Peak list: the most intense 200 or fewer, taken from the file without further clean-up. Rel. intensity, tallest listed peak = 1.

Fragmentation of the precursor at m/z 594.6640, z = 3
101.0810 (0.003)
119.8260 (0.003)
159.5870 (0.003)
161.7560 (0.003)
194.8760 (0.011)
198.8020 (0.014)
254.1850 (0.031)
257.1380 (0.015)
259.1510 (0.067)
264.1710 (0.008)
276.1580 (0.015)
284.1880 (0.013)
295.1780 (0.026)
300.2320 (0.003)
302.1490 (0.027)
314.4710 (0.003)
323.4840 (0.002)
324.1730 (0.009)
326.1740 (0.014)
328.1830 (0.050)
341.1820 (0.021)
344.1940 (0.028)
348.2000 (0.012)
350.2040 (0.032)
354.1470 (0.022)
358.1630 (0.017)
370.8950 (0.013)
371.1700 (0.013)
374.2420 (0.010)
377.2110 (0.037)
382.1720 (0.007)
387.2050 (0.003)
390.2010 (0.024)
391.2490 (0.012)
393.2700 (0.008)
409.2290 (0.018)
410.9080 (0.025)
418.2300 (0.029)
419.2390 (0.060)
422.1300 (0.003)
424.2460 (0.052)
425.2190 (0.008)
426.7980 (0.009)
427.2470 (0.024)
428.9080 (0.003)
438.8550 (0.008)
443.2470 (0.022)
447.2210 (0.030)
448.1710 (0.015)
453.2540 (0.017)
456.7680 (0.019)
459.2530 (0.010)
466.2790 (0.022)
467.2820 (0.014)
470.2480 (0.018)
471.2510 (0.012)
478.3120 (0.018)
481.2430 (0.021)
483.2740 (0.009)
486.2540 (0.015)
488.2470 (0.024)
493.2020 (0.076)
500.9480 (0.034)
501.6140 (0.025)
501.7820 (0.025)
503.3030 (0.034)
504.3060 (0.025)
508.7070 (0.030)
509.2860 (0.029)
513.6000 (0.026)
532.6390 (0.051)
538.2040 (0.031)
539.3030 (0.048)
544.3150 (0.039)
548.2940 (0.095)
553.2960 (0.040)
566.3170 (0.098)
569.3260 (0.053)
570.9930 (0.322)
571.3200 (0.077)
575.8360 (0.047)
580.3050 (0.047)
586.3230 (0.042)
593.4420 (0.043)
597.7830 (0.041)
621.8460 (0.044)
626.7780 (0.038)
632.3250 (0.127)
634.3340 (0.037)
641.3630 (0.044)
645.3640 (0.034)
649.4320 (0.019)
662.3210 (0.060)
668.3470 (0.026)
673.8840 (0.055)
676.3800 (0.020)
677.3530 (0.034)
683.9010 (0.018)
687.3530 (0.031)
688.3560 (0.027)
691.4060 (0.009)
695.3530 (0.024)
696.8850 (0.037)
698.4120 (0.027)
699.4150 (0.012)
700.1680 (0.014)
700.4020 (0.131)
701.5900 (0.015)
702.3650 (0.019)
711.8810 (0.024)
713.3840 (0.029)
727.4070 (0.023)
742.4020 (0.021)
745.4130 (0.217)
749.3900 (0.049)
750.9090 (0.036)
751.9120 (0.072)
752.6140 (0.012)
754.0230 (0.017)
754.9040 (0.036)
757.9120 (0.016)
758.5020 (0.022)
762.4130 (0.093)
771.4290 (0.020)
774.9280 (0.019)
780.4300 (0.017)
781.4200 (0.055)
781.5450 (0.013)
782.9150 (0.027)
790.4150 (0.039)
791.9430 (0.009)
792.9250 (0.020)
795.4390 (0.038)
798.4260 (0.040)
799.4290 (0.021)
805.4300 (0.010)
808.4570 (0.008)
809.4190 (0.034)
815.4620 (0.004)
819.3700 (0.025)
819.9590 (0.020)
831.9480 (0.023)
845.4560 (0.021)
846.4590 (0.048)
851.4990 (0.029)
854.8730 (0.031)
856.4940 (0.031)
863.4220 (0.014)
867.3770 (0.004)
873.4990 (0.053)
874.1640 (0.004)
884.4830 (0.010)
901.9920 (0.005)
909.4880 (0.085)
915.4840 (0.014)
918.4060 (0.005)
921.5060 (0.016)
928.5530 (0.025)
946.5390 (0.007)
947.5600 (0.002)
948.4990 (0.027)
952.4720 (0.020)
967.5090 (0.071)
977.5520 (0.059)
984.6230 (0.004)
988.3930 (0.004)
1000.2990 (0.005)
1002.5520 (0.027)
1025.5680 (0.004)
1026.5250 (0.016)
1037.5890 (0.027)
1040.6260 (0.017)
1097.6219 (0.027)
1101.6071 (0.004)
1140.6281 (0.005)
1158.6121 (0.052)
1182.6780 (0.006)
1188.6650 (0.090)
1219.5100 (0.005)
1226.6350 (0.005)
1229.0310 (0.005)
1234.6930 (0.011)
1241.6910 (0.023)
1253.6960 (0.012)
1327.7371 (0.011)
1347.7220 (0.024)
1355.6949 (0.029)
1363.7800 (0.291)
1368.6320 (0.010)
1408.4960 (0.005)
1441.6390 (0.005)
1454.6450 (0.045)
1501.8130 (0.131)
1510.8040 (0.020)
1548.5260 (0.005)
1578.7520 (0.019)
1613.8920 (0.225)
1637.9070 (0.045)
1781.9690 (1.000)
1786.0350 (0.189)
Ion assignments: 276.1580 = y2 | 390.2010 = y3 | 632.3250 = y5 | 745.4130 = y6 | 873.4990 = y7 | 1002.5520 = y8 | 501.7820 = y8++ | 750.9090 = y12++ | 1613.8920 = y13 | 419.2390 = b4 | 566.3170 = b5 | 780.4300 = b7 | 909.4880 = b8 | 1037.5890 = b9 | 575.8360 = b10++ | 696.8850 = b12++ | 486.2540 = y4-NH3 | 727.4070 = y6-H2O | 856.4940 = y7-NH3 | 1097.6219 = y9-H2O | 742.4020 = y12-NH3++ | 264.1710 = b3-H2O | 548.2940 = b5-H2O | 254.1850 = a3 | 391.2490 = a4
Peptide matches:
#1 APIHFTIEKLELNEK | 99%
Modified residues: none | Formula: C82H132N20O24 | Error: -1.2 ppm | Cleavages seen: 10 of 14 | Residues the ladder does not order: A1-P2, T6-I7, E11-L12, E14-K15

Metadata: The analysed material came from Homo sapiens. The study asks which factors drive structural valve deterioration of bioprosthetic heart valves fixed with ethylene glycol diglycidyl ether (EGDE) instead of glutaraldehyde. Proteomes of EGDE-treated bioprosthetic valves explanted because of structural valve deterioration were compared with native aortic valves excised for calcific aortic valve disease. Peptides were generated by digestion with trypsin. The data come from maXis.